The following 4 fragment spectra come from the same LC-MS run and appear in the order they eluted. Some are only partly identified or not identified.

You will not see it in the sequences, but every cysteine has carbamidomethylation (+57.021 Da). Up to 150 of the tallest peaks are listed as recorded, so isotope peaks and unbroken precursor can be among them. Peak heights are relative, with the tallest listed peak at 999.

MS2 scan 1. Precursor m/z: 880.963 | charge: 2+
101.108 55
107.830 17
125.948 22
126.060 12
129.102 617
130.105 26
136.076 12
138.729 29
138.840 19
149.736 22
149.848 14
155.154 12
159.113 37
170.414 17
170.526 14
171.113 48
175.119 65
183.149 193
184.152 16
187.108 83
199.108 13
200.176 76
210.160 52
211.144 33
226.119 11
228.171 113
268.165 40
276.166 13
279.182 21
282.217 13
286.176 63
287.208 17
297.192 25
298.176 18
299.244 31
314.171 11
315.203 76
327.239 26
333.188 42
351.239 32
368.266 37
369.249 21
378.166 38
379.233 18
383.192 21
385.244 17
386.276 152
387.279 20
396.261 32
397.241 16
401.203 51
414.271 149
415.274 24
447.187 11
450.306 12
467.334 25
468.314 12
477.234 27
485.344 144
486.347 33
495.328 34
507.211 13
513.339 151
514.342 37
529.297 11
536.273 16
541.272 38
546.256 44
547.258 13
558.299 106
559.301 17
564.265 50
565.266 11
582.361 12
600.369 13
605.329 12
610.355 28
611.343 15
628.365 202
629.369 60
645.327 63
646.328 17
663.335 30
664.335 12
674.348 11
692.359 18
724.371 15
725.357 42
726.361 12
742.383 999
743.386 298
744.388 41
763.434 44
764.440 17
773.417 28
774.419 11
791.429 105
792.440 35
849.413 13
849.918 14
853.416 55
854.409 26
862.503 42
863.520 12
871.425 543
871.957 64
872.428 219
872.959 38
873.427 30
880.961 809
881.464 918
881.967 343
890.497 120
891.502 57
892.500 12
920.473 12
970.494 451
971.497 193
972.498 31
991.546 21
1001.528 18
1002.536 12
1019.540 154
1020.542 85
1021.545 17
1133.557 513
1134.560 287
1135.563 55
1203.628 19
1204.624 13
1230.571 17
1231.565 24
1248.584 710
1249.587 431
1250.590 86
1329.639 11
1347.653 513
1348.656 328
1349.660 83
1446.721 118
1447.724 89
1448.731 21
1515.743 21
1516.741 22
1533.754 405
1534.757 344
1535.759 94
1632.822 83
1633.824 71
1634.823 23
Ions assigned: none made
Proposed sequence: unidentified

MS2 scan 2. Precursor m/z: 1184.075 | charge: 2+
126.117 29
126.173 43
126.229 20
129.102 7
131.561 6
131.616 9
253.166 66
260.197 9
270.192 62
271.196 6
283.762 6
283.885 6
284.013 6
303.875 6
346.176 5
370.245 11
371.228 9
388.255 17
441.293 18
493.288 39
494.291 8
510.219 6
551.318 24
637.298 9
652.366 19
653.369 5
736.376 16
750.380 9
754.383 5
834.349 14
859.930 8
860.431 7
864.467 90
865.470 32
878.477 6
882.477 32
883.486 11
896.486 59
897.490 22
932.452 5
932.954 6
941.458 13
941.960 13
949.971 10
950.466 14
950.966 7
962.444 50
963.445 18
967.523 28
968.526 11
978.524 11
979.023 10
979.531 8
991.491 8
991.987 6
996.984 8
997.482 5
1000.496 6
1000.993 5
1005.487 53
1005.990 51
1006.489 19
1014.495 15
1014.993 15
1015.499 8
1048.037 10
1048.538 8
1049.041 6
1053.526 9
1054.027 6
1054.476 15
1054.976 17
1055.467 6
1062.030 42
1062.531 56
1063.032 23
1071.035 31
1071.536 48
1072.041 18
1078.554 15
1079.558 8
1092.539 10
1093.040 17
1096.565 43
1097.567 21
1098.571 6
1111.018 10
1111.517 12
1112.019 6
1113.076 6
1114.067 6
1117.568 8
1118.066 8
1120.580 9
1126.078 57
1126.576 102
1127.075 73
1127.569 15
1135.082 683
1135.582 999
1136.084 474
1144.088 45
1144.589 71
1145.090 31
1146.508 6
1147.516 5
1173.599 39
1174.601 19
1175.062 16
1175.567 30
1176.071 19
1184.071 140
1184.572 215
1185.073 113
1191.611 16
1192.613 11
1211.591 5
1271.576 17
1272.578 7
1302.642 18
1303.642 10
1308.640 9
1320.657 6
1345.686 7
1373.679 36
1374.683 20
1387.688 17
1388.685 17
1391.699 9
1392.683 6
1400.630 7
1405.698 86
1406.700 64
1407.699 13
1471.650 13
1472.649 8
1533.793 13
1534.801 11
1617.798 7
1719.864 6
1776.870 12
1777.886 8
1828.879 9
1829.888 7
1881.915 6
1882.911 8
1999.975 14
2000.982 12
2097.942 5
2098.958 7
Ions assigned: 260.20 -> y2 +LK | 388.26 -> y3 +Q | 551.32 -> y4 +Y | 652.37 -> y5 +T | 896.49 -> y7 +PF | 967.52 -> y8 +A | 1096.57 -> y9 +E | 1211.59 -> y10 +D | 1308.64 -> y11 +P | 1405.70 -> y12 +P | 1533.79 -> y13 +K | 1719.86 -> y15 +GE | 1776.87 -> y16 +G | 2097.94 -> y19 +PGS[Phospho] | 270.19 -> b2 +LR | 834.35 -> b8 | 962.44 -> b9 +K | 1271.58 -> b12 +PPD | 1400.63 -> b13 +E | 1471.65 -> b14 +A | 1054.48 -> b19(2+) | 1111.02 -> b20(2+) +L | 129.10 -> y1-H2O | 370.25 -> y3-H2O | 371.23 -> y3-NH3 | 878.48 -> y7-H2O | 1078.55 -> y9-H2O | 1387.69 -> y12-H2O | 1999.98 -> y19-H3PO4 | 1000.50 -> y19-H3PO4(2+) | 253.17 -> b2-NH3 | 493.29 -> b5-H3PO4 | 736.38 -> b8-H3PO4 | 864.47 -> b9-H3PO4 | 1173.60 -> b12-H3PO4 | 1302.64 -> b13-H3PO4 | 1373.68 -> b14-H3PO4 | 1617.80 -> b16-H3PO4 | 859.93 -> b17-H3PO4(2+) | 1881.92 -> b18-H3PO4 | 941.46 -> b18-H3PO4(2+) | 1005.49 -> b19-H3PO4(2+) | 1062.03 -> b20-H3PO4(2+) | 1135.08 -> precursor-H3PO4(2+) | 1175.06 -> precursor-H2O(2+) | 1175.57 -> precursor-NH3(2+) | 1184.07 -> precursor(2+) | 346.18 -> internal-PFT | 510.22 -> internal-PPDEA | 637.30 -> internal-PFTYQ | 750.38 -> internal-PFTYQL | 271.20 -> b2 M+1 | 494.29 -> b5-H3PO4 M+1 | 653.37 -> y5 M+1 | 860.43 -> b17-H3PO4(2+) M+1 | 865.47 -> b9-H3PO4 M+1 | 897.49 -> y7 M+1 | 941.96 -> b18-H3PO4(2+) M+1 | 963.45 -> b9 M+1 | 968.53 -> y8 M+1 | 1000.99 -> y19-H3PO4(2+) M+1 | 1005.99 -> b19-H3PO4(2+) M+1 | 1006.49 -> b19-H3PO4(2+) M+2 | 1054.98 -> b19(2+) M+1 | 1062.53 -> b20-H3PO4(2+) M+1 | 1063.03 -> b20-H3PO4(2+) M+2 | 1079.56 -> y9-H2O M+1 | 1097.57 -> y9 M+1 | 1098.57 -> y9 M+2 | 1111.52 -> b20(2+) M+1 | 1112.02 -> b20(2+) M+2 | 1135.58 -> precursor-H3PO4(2+) M+1 | 1136.08 -> precursor-H3PO4(2+) M+2 | 1174.60 -> b12-H3PO4 M+1 | 1176.07 -> precursor-NH3(2+) M+1 | 1184.57 -> precursor(2+) M+1 | 1185.07 -> precursor(2+) M+2 | 1272.58 -> b12 M+1 | 1303.64 -> b13-H3PO4 M+1 | 1374.68 -> b14-H3PO4 M+1 | 1388.69 -> y12-H2O M+1 | 1406.70 -> y12 M+1 | 1407.70 -> y12 M+2 | 1472.65 -> b14 M+1 | 1534.80 -> y13 M+1 | 1777.89 -> y16 M+1 | 1882.91 -> b18-H3PO4 M+1 | 2000.98 -> y19-H3PO4 M+1 | 2098.96 -> y19 M+1
Proposed sequence: LRPGS[Phospho]GGEKPPDEAPFTYQLK (0.95)

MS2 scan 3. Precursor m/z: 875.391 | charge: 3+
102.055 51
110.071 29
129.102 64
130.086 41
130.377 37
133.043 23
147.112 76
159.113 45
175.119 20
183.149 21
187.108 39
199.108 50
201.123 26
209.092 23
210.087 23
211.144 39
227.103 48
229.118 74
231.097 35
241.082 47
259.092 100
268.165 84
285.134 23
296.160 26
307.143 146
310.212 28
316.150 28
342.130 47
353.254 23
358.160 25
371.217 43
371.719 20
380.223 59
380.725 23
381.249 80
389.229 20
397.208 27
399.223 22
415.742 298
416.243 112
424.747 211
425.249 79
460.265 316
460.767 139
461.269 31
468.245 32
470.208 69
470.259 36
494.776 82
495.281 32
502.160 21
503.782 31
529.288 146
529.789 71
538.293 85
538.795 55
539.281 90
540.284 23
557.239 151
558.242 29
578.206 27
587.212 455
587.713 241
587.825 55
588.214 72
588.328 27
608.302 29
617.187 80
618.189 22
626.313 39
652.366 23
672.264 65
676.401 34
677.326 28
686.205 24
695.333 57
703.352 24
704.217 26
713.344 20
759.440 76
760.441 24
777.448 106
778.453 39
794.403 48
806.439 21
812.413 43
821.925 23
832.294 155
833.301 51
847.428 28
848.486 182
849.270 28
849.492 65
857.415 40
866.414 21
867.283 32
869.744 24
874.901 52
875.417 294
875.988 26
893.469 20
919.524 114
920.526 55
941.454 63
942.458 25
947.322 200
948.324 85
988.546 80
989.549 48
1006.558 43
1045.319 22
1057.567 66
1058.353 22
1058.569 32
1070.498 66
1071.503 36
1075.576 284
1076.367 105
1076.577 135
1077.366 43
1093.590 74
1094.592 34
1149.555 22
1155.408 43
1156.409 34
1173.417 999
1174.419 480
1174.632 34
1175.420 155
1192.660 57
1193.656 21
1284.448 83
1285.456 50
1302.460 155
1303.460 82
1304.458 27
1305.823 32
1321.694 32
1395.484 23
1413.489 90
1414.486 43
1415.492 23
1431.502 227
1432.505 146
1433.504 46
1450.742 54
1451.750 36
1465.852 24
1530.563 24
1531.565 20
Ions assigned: 147.11 -> y1 +K | 307.14 -> y2 +C | 470.21 -> y3 +Y | 557.24 -> y4 +S | 672.26 -> y5 +D | 832.29 -> y6 +C | 947.32 -> y7 +D | 1076.37 -> y8 +E | 1173.42 -> y9 +P | 587.21 -> y9(2+) | 1302.46 -> y10 +E | 1431.50 -> y11 +E | 1530.56 -> y12 +V | 211.14 -> b2 +IP | 310.21 -> b3 +V | 381.25 -> b4 +A | 676.40 -> b7 +PPT | 777.45 -> b8 +T | 848.49 -> b9 +A | 919.52 -> b10 +A | 1006.56 -> b11 +S | 1093.59 -> b12 +S | 1192.66 -> b13 +V | 1321.69 -> b14 +E | 1450.74 -> b15 +E | 129.10 -> y1-H2O | 130.09 -> y1-NH3 | 1058.35 -> y8-H2O | 1155.41 -> y9-H2O | 578.21 -> y9-H2O(2+) | 1284.45 -> y10-H2O | 1413.49 -> y11-H2O | 759.44 -> b8-H2O | 988.55 -> b11-H2O | 1075.58 -> b12-H2O | 183.15 -> a2 | 353.25 -> a4 | 159.11 -> internal-SV-CO | 187.11 -> internal-SV | 199.11 -> internal-PT | 201.12 -> internal-VE-CO | 209.09 -> internal-EP-H2O | 227.10 -> internal-EP | 229.12 -> internal-VE | 231.10 -> internal-EE-CO | 241.08 -> internal-EE-H2O | 259.09 -> internal-EE | 268.17 -> internal-PVA | 296.16 -> internal-PPT | 316.15 -> internal-SVE | 342.13 -> internal-PED | 358.16 -> internal-VEE | 397.21 -> internal-PPTT | 468.25 -> internal-PPTTA | 502.16 -> internal-PEDC | 539.28 -> internal-PPTTAA | 617.19 -> internal-PEDCD | 704.22 -> internal-PEDCDS | 102.06 -> imm(E) | 133.04 -> imm(C(cam)) | 540.28 -> internal-PPTTAA M+1 | 558.24 -> y4 M+1 | 587.71 -> y9(2+) M+1 | 588.21 -> y9(2+) M+2 | 618.19 -> internal-PEDCD M+1 | 760.44 -> b8-H2O M+1 | 778.45 -> b8 M+1 | 833.30 -> y6 M+1 | 849.49 -> b9 M+1 | 920.53 -> b10 M+1 | 948.32 -> y7 M+1 | 989.55 -> b11-H2O M+1 | 1076.58 -> b12-H2O M+1 | 1077.37 -> y8 M+1 | 1094.59 -> b12 M+1 | 1156.41 -> y9-H2O M+1 | 1174.42 -> y9 M+1 | 1175.42 -> y9 M+2 | 1193.66 -> b13 M+1 | 1285.46 -> y10-H2O M+1 | 1303.46 -> y10 M+1 | 1304.46 -> y10 M+2 | 1414.49 -> y11-H2O M+1 | 1415.49 -> y11-H2O M+2 | 1432.51 -> y11 M+1 | 1433.50 -> y11 M+2 | 1451.75 -> b15 M+1 | 1531.57 -> y12 M+1
Proposed sequence: IPVAPPTTAASSVEEPEDCDSYCK picked at isotope +1 (0.98)

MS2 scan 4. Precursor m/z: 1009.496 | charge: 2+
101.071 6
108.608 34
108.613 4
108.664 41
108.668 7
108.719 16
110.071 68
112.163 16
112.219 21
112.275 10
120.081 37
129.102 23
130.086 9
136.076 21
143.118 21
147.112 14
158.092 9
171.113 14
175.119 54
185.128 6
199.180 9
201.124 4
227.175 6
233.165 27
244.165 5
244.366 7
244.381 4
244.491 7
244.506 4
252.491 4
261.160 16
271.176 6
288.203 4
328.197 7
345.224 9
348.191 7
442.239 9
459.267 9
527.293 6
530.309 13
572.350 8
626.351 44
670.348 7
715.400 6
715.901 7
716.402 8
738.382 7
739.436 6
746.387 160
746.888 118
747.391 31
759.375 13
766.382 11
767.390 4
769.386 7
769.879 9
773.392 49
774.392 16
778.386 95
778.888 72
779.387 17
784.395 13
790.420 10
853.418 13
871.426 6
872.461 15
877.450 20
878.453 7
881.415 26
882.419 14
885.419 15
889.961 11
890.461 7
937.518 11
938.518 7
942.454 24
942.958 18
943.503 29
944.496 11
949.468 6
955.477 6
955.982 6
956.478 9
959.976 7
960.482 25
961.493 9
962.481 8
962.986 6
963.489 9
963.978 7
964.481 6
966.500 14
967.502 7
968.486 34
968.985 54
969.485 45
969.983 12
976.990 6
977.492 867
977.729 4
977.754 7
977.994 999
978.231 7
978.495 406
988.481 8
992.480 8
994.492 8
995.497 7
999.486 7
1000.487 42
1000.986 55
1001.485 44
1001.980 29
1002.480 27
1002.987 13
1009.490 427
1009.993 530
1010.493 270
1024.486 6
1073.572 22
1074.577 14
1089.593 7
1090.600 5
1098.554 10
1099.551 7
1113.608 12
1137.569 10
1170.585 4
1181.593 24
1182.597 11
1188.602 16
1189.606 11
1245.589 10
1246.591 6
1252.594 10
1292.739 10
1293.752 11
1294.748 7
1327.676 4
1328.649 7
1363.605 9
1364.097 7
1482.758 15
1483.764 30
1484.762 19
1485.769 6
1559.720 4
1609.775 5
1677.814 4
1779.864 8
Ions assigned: 175.12 -> y1 +R | 288.20 -> y2 +I | 345.22 -> y3 +G | 459.27 -> y4 +N | 572.35 -> y5 +I | 790.42 -> y6 +W[Dioxidation] | 877.45 -> y7 +S | 1024.49 -> y8 +M[Oxidation] | 1137.57 -> y9 +L | 1252.59 -> y10 +D | 778.39 -> y12(2+) +FR | 261.16 -> b2 +FL | 348.19 -> b3 +S | 766.38 -> b6 +DFR | 881.42 -> b7 +D | 994.49 -> b8 +L | 1559.72 -> b12 | 158.09 -> y1-NH3 | 271.18 -> y2-NH3 | 328.20 -> y3-NH3 | 442.24 -> y4-NH3 | 773.39 -> y6-NH3 | 960.48 -> y8-CH4SO | 1073.57 -> y9-CH4SO | 1188.60 -> y10-CH4SO | 746.39 -> y12-CH4SO(2+) | 769.39 -> y12-H2O(2+) | 769.88 -> y12-NH3(2+) | 1779.86 -> b15-CH4SO | 233.17 -> a2 | 853.42 -> a7 | 966.50 -> a8 | 977.49 -> precursor-CH4SO(2+) | 1000.49 -> precursor-H2O(2+) | 1009.49 -> precursor(2+) | 143.12 -> internal-GI-CO | 171.11 -> internal-GI | 201.12 -> internal-LS | 120.08 -> imm(F) | 746.89 -> y12-CH4SO(2+) M+1 | 747.39 -> y12-CH4SO(2+) M+2 | 767.39 -> b6 M+1 | 774.39 -> y6-NH3 M+1 | 778.89 -> y12(2+) M+1 | 779.39 -> y12(2+) M+2 | 878.45 -> y7 M+1 | 882.42 -> b7 M+1 | 961.49 -> y8-CH4SO M+1 | 967.50 -> a8 M+1 | 977.99 -> precursor-CH4SO(2+) M+1 | 978.50 -> precursor-CH4SO(2+) M+2 | 995.50 -> b8 M+1 | 1000.99 -> precursor-H2O(2+) M+1 | 1001.49 -> precursor-H2O(2+) M+2 | 1001.98 -> precursor-H2O(2+) M+3 | 1009.99 -> precursor(2+) M+1 | 1010.49 -> precursor(2+) M+2 | 1074.58 -> y9-CH4SO M+1 | 1189.61 -> y10-CH4SO M+1
Proposed sequence: FLSDFRDLM[Oxidation]SW[Dioxidation]INGIR (0.90)

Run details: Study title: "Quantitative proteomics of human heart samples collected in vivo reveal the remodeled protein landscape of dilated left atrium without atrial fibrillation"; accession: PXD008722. organism=Homo sapiens. The sample: material: right atrium biopsy; clinical group: mitral valve regurgitation; fraction: 7. Proteins were subjected to digestion with trypsin. Measured on Q Exactive (HCD).